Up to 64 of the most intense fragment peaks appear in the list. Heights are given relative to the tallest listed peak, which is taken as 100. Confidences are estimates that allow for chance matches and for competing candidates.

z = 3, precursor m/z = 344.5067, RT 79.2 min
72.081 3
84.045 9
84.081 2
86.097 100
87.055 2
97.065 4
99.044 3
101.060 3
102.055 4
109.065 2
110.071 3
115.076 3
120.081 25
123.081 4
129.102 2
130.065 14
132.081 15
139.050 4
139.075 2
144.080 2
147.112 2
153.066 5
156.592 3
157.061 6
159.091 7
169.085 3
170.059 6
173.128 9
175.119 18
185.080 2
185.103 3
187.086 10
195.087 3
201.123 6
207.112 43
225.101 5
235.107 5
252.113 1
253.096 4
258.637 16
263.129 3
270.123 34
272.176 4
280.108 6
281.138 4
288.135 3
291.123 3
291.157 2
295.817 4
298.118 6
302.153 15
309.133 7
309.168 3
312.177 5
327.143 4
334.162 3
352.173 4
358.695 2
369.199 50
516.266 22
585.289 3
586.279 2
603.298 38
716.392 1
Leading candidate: EWISFGHR
ID confidence: 50%
Also possible: EWLSFGHR, 50%
Observed mass: 1030.498 Da
Peak identities for the first candidate:
84.05: immonium E-H2O
86.10: immonium L/I
102.06: a1+
110.07: immonium H
120.08: immonium F
156.59: y2++
159.09: immonium W
173.13: int IS-CO
175.12: y1+
185.10: y3++
195.09: int GH
201.12: int IS
207.11: int SF-CO
235.11: int SF
258.64: y4++
288.14: a2+
298.12: b2-H2O+
302.15: y5++
312.18: y2+
352.17: y3-NH3+
358.70: y6++
369.20: y3+
516.27: y4+
585.29: y5-H2O+
603.30: y5+

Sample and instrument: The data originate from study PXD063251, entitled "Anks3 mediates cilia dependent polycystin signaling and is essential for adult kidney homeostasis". Sample species: Mus musculus. Sample conditions: strain: Pkd1 flox/flox; Pax8rtTA; TetOCre; material: primary kidney cell culture; extract: anti-Anks3 immunoprecipitate, 75 kDa gel band. The proteins underwent trypsin digestion. Acquisition was done on Q Exactive Plus.